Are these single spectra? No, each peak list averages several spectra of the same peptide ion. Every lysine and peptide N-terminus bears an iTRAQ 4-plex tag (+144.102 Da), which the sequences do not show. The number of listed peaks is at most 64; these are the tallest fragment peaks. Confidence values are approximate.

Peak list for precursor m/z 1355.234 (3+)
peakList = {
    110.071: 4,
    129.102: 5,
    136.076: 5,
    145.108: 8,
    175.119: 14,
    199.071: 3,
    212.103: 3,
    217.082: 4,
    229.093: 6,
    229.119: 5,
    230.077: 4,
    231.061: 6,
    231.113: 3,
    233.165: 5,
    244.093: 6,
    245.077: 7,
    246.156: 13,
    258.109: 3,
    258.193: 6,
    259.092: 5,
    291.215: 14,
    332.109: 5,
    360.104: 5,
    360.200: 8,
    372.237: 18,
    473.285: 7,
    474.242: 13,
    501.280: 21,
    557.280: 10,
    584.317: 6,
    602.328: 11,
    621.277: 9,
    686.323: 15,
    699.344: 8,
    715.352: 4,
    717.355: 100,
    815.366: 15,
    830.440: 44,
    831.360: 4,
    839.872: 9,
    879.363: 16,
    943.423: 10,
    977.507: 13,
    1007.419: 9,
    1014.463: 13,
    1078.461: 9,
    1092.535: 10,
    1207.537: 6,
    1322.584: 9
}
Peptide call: INETDIFDDDGQNGVEFLDDESDEEAQEEM[Oxidation]NNAR
ID confidence: 0.99
Lower-ranked matches: -
Mods: oxidation on M30 | Monoisotopic mass: 4062.6791 Da | Share of listed intensity explained: 88% | Cleavages seen: 17 of 33
Assignments: 145.108 -> whole tag | 175.119 -> y1+ | 199.071 -> internal TD-H2O | 217.082 -> internal TD | 229.093 -> internal NN | 229.119 -> internal DI | 231.061 -> internal DD | 244.093 -> internal NE | 245.077 -> internal DE | 246.156 -> y2+ | 258.109 -> internal QE | 258.193 -> b1+ | 259.092 -> internal EE | 332.109 -> internal DES | 360.104 -> internal DDE | 360.200 -> y3+ | 372.237 -> b2+ | 473.285 -> a3+ | 474.242 -> y4+ | 501.280 -> b3+ | 557.280 -> y5-CH4SO+ | 584.317 -> b4-H2O+ | 602.328 -> b4+ | 621.277 -> y5+ | 686.323 -> y6-CH4SO+ | 699.344 -> b5-H2O+ | 717.355 -> b5+ | 815.366 -> y7-CH4SO+ | 830.440 -> b6+ | 879.363 -> y7+ | 943.423 -> y8-CH4SO+ | 977.507 -> b7+ | 1007.419 -> y8+ | 1014.463 -> y9-CH4SO+ | 1078.461 -> y9+ | 1092.535 -> b8+ | 1322.584 -> b10+

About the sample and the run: The sample was taken from Plasmodium falciparum. MS2 fragmentation method: HCD.